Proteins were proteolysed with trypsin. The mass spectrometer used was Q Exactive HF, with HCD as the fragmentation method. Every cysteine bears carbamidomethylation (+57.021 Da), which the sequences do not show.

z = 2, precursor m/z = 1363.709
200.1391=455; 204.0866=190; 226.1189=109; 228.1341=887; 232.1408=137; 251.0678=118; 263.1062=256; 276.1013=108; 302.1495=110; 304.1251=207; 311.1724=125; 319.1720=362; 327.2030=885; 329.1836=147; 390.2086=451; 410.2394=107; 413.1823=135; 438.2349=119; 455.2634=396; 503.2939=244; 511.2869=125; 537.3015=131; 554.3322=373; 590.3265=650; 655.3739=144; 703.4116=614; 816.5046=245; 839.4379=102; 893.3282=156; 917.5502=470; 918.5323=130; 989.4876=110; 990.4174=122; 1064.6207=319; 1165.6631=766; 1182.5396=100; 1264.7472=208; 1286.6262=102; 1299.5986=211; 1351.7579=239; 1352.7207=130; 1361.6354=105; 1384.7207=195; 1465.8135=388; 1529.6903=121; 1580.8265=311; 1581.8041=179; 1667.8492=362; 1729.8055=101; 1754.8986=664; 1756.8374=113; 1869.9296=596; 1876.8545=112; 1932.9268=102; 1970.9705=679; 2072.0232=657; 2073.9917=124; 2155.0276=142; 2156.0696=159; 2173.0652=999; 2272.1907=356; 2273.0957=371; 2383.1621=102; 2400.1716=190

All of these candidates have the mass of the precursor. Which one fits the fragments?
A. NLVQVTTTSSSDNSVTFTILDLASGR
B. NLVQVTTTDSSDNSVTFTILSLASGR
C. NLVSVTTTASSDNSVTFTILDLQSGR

Best fit: B

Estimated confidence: 90%
Ion assignments:
mz,ion
232.1408,y2
319.1720,y3
390.2086,y4
503.2939,y5
590.3265,y6
703.4116,y7
816.5046,y8
917.5502,y9
1064.6207,y10
1165.6631,y11
1264.7472,y12
1351.7579,y13
1465.8135,y14
1580.8265,y15
1667.8492,y16
1754.8986,y17
1869.9296,y18
1970.9705,y19
2072.0232,y20
2173.0652,y21
2400.1716,y23
228.1341,b2
327.2030,b3
455.2634,b4
554.3322,b5
655.3739,b6
302.1495,y3-NH3
2155.0276,y21-H2O
2156.0696,y21-NH3
2383.1621,y23-NH3
438.2349,b4-NH3
537.3015,b5-NH3
200.1391,a2
311.1724,internal-QVT-H2O
329.1836,internal-QVT